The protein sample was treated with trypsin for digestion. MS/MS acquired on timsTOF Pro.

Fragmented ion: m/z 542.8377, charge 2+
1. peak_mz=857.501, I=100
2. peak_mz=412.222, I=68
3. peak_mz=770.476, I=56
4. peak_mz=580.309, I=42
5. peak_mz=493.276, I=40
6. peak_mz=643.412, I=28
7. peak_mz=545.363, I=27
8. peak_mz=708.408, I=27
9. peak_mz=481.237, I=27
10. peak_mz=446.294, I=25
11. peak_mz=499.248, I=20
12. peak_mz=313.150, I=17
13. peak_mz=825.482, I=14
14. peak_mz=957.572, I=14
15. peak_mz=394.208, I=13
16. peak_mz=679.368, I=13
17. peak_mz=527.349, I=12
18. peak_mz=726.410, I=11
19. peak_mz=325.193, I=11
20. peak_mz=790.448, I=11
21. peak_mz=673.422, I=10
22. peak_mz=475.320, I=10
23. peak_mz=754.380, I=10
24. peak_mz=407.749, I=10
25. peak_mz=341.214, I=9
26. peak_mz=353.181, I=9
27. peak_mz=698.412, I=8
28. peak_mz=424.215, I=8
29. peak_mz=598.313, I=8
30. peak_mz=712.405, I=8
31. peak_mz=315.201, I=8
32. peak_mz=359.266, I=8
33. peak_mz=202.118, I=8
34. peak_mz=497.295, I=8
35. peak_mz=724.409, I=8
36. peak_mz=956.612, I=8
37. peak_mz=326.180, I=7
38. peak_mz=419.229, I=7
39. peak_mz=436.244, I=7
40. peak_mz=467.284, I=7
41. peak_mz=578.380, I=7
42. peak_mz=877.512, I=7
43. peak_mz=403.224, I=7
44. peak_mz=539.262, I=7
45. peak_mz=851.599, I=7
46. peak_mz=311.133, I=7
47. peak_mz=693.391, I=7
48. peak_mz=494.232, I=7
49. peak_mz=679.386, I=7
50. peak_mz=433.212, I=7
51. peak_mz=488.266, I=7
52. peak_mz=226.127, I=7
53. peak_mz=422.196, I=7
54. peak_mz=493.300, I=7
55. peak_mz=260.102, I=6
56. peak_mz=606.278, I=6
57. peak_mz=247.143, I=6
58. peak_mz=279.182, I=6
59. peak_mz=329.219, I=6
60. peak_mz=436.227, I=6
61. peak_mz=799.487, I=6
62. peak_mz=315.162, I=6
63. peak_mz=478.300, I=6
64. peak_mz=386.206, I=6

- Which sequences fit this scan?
  KVSPQVSVLK [near certain]

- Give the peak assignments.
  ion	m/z
internal-SPQ	313.150
internal-QVS	315.162
b3	315.201
y3	359.266
y4	446.294
y5-H2O	527.349
y5	545.363
y6	673.422
a7	698.412
b7-H2O	708.408
b7	726.410
y7	770.476
b8	825.482
y8	857.501

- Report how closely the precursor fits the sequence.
  With a calculated m/z of 542.8399, the error comes to -4.0 ppm.